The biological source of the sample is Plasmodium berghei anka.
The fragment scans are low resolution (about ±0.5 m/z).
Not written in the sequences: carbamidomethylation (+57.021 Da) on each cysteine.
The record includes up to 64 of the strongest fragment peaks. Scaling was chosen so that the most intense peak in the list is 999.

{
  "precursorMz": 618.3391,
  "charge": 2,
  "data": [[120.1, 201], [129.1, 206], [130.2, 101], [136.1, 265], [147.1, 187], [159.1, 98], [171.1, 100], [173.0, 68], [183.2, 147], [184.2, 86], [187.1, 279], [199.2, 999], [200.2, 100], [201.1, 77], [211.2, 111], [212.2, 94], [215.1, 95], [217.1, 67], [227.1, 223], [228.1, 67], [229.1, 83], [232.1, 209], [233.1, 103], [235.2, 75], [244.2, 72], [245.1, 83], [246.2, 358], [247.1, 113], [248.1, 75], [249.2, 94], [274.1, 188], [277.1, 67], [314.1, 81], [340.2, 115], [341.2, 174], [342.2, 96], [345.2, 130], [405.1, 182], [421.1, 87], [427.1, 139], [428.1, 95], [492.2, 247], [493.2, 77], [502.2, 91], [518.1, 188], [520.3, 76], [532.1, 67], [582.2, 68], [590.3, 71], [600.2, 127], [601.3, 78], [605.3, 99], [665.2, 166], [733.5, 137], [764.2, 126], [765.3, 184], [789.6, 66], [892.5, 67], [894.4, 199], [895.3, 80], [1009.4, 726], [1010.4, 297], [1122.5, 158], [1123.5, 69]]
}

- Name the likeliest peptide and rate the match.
  LLDECIFVVK (secure, 99%)

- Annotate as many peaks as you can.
  imm(F) at 120.1, y1 at 147.1, a2 at 199.2, b2 at 227.1, y2-17 at 229.1, y2 at 246.2, a3 at 314.1, y3 at 345.2, y4 at 492.2, y4 iso1 at 493.2, y5 at 605.3, y6 at 765.3, y7 at 894.4, y7 iso1 at 895.3, y8 at 1009.4, y8 iso1 at 1010.4, y9 at 1122.5, y9 iso1 at 1123.5

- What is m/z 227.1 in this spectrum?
  The m/z 227.1 peak is b2, meaning the first 2 residues (LL), charge 1+.